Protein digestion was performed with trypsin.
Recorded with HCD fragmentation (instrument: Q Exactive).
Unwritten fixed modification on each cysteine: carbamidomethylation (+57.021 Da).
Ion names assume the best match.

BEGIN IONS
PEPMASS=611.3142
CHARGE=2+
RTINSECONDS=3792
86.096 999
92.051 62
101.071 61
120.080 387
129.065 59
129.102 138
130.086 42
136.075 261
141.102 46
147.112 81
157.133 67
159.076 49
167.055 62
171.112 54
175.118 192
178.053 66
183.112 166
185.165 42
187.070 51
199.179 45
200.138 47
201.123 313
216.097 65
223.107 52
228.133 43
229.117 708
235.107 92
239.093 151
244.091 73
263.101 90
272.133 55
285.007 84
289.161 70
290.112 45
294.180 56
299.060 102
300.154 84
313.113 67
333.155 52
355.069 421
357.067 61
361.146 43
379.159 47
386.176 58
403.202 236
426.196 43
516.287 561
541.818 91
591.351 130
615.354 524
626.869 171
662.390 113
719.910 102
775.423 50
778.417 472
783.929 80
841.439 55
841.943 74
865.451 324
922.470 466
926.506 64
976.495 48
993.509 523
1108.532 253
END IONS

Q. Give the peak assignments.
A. y1 +R 175.12, y2 +N 289.16, y3 +N 403.20, y4 +L 516.29, y5 +V 615.35, y6 +Y 778.42, y7 +S 865.45, y8 +G 922.47, y9 +A 993.51, y10 +D 1108.53, b2 +LD 229.12, b3 +A 300.15, y2-NH3 272.13, y3-NH3 386.18, b5-H2O 426.20, a2 201.12, int AG-CO 101.07, int AG 129.07, int DA-CO 159.08, int DA 187.07, int LN-CO 200.14, int AGS 216.10, int LN 228.13, int DAG 244.09, int AGSY 379.16, immonium L/I 86.10, immonium Y 136.08

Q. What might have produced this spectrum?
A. LDAGSYVLNNR
Match probability: 99%

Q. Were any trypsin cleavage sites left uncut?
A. None present.

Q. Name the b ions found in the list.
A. b2 and b3.